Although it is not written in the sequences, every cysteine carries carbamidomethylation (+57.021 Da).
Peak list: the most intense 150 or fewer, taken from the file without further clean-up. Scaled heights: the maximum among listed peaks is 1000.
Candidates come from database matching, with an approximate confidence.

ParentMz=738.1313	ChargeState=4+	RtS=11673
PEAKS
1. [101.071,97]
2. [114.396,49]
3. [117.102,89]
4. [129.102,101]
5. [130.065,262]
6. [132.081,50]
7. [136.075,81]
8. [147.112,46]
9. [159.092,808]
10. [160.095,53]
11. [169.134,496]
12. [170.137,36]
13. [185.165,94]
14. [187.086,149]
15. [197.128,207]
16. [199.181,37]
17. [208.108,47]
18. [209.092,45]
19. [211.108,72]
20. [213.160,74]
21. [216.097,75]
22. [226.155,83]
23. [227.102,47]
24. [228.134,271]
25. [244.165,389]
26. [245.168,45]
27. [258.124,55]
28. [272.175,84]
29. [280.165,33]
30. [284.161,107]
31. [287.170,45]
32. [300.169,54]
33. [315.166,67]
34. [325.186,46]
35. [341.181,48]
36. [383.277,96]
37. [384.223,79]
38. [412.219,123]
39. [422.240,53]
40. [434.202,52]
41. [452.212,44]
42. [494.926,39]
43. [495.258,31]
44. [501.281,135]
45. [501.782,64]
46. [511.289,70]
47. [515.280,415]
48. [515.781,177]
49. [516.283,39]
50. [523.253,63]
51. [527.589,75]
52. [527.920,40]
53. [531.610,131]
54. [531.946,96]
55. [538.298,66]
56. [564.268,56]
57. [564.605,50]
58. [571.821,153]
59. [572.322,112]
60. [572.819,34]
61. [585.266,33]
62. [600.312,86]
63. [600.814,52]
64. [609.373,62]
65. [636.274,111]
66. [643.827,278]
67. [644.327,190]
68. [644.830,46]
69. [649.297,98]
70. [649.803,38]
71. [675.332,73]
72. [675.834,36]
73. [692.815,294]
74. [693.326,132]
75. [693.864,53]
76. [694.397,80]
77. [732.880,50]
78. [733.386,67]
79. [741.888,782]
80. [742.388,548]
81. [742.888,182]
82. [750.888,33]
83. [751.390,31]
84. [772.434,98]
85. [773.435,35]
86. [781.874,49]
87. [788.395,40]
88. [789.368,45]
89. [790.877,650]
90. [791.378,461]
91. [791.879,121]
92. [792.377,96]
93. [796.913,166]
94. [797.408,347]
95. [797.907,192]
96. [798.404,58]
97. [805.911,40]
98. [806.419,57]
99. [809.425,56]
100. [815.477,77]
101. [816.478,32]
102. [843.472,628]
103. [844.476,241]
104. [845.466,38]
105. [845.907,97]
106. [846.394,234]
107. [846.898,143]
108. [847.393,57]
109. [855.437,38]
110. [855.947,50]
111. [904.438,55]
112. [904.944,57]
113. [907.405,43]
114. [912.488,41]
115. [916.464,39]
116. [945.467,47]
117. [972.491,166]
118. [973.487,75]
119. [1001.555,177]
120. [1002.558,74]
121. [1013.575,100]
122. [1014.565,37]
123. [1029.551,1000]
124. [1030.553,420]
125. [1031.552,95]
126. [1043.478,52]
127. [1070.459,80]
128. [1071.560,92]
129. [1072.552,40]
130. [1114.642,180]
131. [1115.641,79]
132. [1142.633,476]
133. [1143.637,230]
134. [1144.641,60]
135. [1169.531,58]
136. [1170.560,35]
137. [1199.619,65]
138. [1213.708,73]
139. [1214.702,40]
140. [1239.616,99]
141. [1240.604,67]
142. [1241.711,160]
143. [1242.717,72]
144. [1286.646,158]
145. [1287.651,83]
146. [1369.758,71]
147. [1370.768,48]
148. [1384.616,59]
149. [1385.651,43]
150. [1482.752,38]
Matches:
1) LIRPEYAWIVQPVSGAVYDRPGAS[Phospho]PK [99%]
Modified residues: phosphorylation on S24 | Formula: C133H206N35O39P | Error: +0.4 ppm | Intensity explained: 81% | Bonds covered: 16 of 25 | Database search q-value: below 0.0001 | Protein: Nuclear pore complex protein Nup160 (NUP160, Q12769) | Organism: Homo sapiens | Observed mass: 2948.496 Da
Fragment matches: y1 (147.112) | y2 (244.165) | y6 (636.274) | y8 (907.405) | y9 (1070.459) | y10 (1169.531) | y10^2 (585.266) | y12^2 (649.297) | y13 (1384.616) | y13^2 (692.815) | y15^2 (790.877) | y15^3 (527.589) | y17^2 (904.438) | b3 (383.277) | b5 (609.373) | b6 (772.434) | b7 (843.472) | b7^2 (422.240) | b8 (1029.551) | b8^2 (515.280) | b9 (1142.633) | b9^2 (571.821) | b10 (1241.711) | b11 (1369.758) | y1-H2O (129.102) | y2-H2O (226.155) | y4-H3PO4 (384.223) | y6-H3PO4 (538.298) | y7-H3PO4 (694.397) | y8-H3PO4 (809.425) | y9-H3PO4 (972.491) | y10-H3PO4 (1071.560) | y12-H3PO4 (1199.619) | y12-H3PO4^2 (600.312) | y13-H3PO4 (1286.646) | y13-H3PO4^2 (643.827) | y15-H3PO4^2 (741.888) | y15-H2O^2 (781.874) | y16-H3PO4^2 (805.911) | y16-H2O^2 (845.907) | y16-NH3^2 (846.394) | a2 (199.181) | a7 (815.477) | a8 (1001.555) | a9 (1114.642) | a10 (1213.708) | PV-CO internal (169.134) | IV-CO internal (185.165) | PV internal (197.128) | PE-H2O internal (209.092) | IV internal (213.160) | SGA internal (216.097) | PE internal (227.102) | VQ internal (228.134) | AW internal (258.124) | WI-CO internal (272.175) | PVS internal (284.161) | WI internal (300.169) | VSGA internal (315.166) | VQP internal (325.186) | PVSG internal (341.181) | QPVS internal (412.219) | PVSGAV internal (511.289) | imm. Q (101.071) | imm. Y (136.075) | imm. W (159.092) | imm. W+i (160.095) | PV-CO internal+i (170.137) | y2+i (245.168) | b8^2+i (515.781) | b8^2+2i (516.283) | y15^3+i (527.920) | b9^2+i (572.322) | b9^2+2i (572.819) | y12-H3PO4^2+i (600.814) | y13-H3PO4^2+i (644.327) | y13-H3PO4^2+2i (644.830) | y12^2+i (649.803) | y15-H3PO4^2+i (742.388) | y15-H3PO4^2+2i (742.888) | b6+i (773.435) | y15^2+i (791.378) | y15^2+2i (791.879) | y15^2+3i (792.377) | y16-H3PO4^2+i (806.419) | a7+i (816.478) | b7+i (844.476) | y16-NH3^2+i (846.898) | y16-NH3^2+2i (847.393) | y17^2+i (904.944) | y9-H3PO4+i (973.487) | a8+i (1002.558) | b8+i (1030.553) | b8+2i (1031.552) | a9+i (1115.641) | b9+i (1143.637) | b9+2i (1144.641) | a10+i (1214.702) | b10+i (1242.717) | y13-H3PO4+i (1287.651) | b11+i (1370.768)

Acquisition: The analysed material came from Homo sapiens. Conditions of this sample: health: multiple myeloma; strain: AMO-1; extract: phosphopeptide enrichment (Fe3+-IMAC). Cleavage enzyme: trypsin. Acquisition details: instrument Q Exactive Plus, fragmentation HCD.